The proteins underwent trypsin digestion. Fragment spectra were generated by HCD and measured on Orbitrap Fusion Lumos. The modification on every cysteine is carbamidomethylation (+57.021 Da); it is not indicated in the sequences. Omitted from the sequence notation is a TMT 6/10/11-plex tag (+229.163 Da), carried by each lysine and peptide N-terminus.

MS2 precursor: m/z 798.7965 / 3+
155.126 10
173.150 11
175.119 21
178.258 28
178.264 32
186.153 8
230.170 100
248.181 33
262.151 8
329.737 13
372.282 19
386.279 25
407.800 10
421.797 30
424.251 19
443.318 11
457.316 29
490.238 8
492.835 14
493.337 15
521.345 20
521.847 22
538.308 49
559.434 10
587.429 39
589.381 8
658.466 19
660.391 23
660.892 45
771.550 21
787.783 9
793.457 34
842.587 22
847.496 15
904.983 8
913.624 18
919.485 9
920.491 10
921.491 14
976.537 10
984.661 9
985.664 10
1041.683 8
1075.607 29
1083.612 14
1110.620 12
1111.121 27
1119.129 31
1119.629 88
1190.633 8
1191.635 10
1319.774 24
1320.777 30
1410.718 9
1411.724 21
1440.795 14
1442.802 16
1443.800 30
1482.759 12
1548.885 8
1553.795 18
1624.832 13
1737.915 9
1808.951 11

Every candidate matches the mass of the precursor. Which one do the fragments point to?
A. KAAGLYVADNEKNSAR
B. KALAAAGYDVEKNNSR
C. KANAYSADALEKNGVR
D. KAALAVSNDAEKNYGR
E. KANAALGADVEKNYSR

Candidate B, KALAAAGYDVEKNNSR.

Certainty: secure
Fragment matches: 175.12 [y1] | 230.17 [intact tag] | 262.15 [y2] | 329.74 [b2++] | 386.28 [b3++] | 421.80 [b4++] | 424.25 [y5++] | 457.32 [b5++] | 490.24 [y4] | 492.84 [b6++] | 493.34 [b6++ iso1] | 521.35 [b7++] | 521.85 [b7++ iso1] | 538.31 [y7++] | 559.43 [a1] | 587.43 [b1] | 658.47 [b2] | 660.39 [b9++] | 771.55 [b3] | 842.59 [b4] | 847.50 [y5] | 913.62 [b5] | 976.54 [y6] | 984.66 [b6] | 985.66 [b6 iso1] | 1041.68 [b7] | 1075.61 [y7] | 1190.63 [y8] | 1191.64 [y8 iso1] | 1319.77 [b9] | 1320.78 [b9 iso1] | 1410.72 [y10]